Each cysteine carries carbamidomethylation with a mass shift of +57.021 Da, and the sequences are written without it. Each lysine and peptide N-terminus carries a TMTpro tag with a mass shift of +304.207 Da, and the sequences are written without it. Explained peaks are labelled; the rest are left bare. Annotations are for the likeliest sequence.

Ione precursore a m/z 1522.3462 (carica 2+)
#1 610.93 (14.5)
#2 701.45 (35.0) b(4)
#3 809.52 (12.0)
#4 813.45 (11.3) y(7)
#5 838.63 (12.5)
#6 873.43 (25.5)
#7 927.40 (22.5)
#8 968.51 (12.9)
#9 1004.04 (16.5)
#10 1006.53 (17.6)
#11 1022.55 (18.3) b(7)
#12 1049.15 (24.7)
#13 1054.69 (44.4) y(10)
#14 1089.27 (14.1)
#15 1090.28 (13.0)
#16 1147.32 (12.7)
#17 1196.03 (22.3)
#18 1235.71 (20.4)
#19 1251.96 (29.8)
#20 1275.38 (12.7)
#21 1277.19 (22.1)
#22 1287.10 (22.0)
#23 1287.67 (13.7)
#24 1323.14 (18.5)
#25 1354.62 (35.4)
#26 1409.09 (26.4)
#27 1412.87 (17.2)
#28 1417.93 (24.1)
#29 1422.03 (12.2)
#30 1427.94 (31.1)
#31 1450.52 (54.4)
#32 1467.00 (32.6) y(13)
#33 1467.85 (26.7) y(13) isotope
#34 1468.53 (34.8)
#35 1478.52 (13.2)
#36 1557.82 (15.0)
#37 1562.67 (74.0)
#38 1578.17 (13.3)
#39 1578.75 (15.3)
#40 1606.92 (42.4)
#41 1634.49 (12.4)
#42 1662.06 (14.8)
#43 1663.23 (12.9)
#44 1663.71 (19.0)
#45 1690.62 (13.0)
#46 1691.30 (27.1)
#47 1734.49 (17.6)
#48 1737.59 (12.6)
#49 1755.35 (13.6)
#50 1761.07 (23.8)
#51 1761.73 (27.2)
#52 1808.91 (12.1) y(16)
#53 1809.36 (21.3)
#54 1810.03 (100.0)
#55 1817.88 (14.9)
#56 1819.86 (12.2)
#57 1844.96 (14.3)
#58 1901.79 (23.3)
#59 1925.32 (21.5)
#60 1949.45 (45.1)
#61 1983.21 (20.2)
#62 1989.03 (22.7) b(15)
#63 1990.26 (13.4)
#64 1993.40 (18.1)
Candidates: {"LLGLYGTPDNIDIWIGAIAEPLVER isolated at M+1": "25%", "LLGLYGTPDN[Deamidated]IDIWIGAIAEPLVER": "5%"}

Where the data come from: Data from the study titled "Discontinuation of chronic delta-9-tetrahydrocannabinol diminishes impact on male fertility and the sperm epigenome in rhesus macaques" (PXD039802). The sample originates from Macaca mulatta. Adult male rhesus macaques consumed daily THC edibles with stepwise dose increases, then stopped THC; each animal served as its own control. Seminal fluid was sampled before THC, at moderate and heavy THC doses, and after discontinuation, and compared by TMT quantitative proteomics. Experimental condition: run type: fraction series; material: seminal fluid; mixed conditions: pre-THC, moderate THC, heavy THC and post-discontinuation samples plus pooled reference. Digestion enzyme: trypsin. Acquisition instrument: Orbitrap Fusion. Fragment tolerance: 0.5 m/z.